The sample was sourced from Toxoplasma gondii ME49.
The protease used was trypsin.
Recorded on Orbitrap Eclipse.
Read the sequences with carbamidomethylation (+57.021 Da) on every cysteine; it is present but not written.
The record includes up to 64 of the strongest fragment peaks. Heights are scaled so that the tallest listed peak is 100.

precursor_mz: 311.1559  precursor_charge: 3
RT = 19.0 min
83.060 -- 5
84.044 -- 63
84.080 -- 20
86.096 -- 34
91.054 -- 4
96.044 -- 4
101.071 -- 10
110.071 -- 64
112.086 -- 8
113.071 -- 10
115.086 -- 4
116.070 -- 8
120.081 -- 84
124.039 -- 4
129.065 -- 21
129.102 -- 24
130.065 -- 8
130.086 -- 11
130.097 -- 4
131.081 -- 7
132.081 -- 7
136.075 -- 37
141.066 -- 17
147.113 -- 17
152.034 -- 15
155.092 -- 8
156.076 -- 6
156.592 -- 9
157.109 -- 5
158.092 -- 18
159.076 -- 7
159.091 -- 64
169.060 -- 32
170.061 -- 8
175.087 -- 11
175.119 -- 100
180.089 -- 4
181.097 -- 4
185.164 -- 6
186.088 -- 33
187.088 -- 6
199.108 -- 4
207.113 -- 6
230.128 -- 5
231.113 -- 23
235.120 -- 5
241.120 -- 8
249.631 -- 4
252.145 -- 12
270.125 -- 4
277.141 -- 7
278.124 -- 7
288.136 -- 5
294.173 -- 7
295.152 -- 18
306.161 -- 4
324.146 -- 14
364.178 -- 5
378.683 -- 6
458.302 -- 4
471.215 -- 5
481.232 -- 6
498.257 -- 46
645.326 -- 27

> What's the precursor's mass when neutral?
The expression (m/z − 1.00728) × 3 evaluates to 930.446 Da.

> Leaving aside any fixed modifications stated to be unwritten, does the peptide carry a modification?
No modifications to list.

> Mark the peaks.
175.119 y1 +R; 156.592 y2^2+ +H; 498.257 y3 +W; 249.631 y3^2+; 645.326 y4 +F; 159.076 b2 +TG; 157.109 y1-H2O; 158.092 y1-NH3; 295.152 y2-NH3; 481.232 y3-NH3; 241.120 y3-NH3^2+; 378.683 y5-NH3^2+; 141.066 b2-H2O; 131.081 a2; 186.088 internal GQ; 324.146 internal WH; 471.215 internal FWH; 84.044 immonium Q-NH3; 101.071 immonium Q; 110.071 immonium H; 112.086 immonium R-NH3; 120.081 immonium F; 159.091 immonium W

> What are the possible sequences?
TGQFWHR
Confidence: 95%
Alternatives: nothing close

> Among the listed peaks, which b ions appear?
b2.

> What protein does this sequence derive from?
Lectin family protein (TGME49_258950, S8F149), residues 211 to 217.

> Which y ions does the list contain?
y1, y2, y3 and y4.

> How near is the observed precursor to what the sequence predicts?
Expected m/z 311.1560; deviation -0.2 ppm.